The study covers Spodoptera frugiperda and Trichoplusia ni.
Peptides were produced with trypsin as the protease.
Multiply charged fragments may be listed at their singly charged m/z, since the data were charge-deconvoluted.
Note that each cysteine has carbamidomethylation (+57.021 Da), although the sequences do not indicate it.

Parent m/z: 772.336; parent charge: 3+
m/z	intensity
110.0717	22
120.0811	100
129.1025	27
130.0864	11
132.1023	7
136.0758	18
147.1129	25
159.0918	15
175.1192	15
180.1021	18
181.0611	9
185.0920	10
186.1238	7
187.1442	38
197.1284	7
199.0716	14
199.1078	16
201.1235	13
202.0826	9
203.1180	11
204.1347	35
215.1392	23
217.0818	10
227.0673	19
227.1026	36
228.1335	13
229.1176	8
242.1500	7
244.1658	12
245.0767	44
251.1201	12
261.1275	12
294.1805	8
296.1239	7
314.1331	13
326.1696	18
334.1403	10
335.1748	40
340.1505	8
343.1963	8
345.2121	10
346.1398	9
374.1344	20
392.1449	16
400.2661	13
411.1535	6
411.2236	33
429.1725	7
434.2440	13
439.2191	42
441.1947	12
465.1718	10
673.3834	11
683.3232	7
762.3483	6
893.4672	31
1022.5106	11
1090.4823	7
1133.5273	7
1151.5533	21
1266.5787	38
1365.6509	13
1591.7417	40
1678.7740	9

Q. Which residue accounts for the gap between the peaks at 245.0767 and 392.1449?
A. Between the peaks lies a gap of 147.0682, matching phenylalanine (F), for which the residue mass is 147.0684.

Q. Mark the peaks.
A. {"120.0811": "immonium F", "129.1025": "y1-H2O+", "130.0864": "y1-NH3+", "136.0758": "immonium Y", "147.1129": "y1+", "185.0920": "int SP", "199.1078": "int PE-CO", "201.1235": "int EV-CO", "202.0826": "int NS", "217.0818": "a2+", "227.0673": "b2-H2O+", "227.1026": "int PE", "229.1176": "int EV", "244.1658": "y2+", "245.0767": "b2+", "296.1239": "int SPE-H2O", "314.1331": "int SPE", "326.1696": "int PEV", "374.1344": "b3-H2O+", "392.1449": "b3+", "400.2661": "y3+", "441.1947": "int PEVD", "673.3834": "y5+", "683.3232": "y11++", "893.4672": "y7+", "1022.5106": "y8+", "1151.5533": "y9+", "1266.5787": "y10+", "1365.6509": "y11+", "1591.7417": "y13+", "1678.7740": "y14+"}

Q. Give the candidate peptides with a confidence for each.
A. EDFMNSPEVDEEGYCIRPK
Confidence: 99%

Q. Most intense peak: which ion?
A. The signal at m/z 120.0811 corresponds to immonium F, namely the immonium ion of phenylalanine.

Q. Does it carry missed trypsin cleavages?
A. No.

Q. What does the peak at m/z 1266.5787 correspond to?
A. m/z 1266.5787: y10+, the last 10 residues (DEEGYCIRPK), charge 1+.